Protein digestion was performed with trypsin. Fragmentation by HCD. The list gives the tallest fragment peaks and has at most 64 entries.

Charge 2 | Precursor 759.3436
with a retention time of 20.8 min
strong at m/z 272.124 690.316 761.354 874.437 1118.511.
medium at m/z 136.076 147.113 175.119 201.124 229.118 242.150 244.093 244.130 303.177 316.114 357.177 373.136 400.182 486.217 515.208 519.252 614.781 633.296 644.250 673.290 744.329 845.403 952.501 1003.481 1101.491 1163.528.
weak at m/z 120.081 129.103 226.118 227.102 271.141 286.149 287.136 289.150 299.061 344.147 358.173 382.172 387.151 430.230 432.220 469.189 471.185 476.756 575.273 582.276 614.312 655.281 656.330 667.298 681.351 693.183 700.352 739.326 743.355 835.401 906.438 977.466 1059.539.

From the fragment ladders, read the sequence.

Precursor m/z 759.3436, charge 2+, neutral mass 1516.673 Da.

We read the y series from the C-terminus, starting from water plus a proton (19.018):
y1 175.119: +156.101 = R
y2 303.177: +128.058 = Q
y3 432.220: +129.043 = E
y4 519.252: +87.032 = S
y5 633.296: +114.044 = N
y6 690.316: +57.020 = G
y7 761.354: +71.038 = A
y8 874.437: +113.083 = L/I
y9 1003.481: +129.044 = E
y10 1118.511: +115.030 = D
Last y ion to whole peptide (MH+): 399.17 = a gap, not read here

Take a proton (1.007) as the start and read the b series from the N-terminus:
b2 272.124: +271.117 = tentatively D + R, order unknown
b3 400.182: +128.058 = Q
b4 515.208: +115.026 = D
b5 644.250: +129.042 = E

Putting the steps together: [gap 271.117]QDELAGNSEQR. This is not a full sequence. L = Leu or Ile.

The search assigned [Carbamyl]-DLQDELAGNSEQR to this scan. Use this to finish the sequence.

271.117 Da is [Carbamyl]-DL, whose residues add up to 271.117.
Total: 1516.675 Da calculated, 1516.673 Da from the precursor.

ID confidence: high, 99%
Fragment assignments:
- y1, 175.119
- internal-LQ, 242.150
- internal-QD, 244.093
- a2, 244.130
- b2, 272.124
- y2-NH3, 286.149
- y2, 303.177
- internal-LQD, 357.177
- internal-QDE, 373.136
- b3-H2O, 382.172
- b3, 400.182
- y3, 432.220
- internal-LQDE, 486.217
- b4, 515.208
- y4, 519.252
- y11-H2O^2, 614.781
- y5, 633.296
- b5, 644.250
- y6-NH3, 673.290
- y6, 690.316
- b6-H2O, 739.326
- y7-NH3, 744.329
- y7, 761.354
- y8, 874.437
- y9, 1003.481
- y10, 1118.511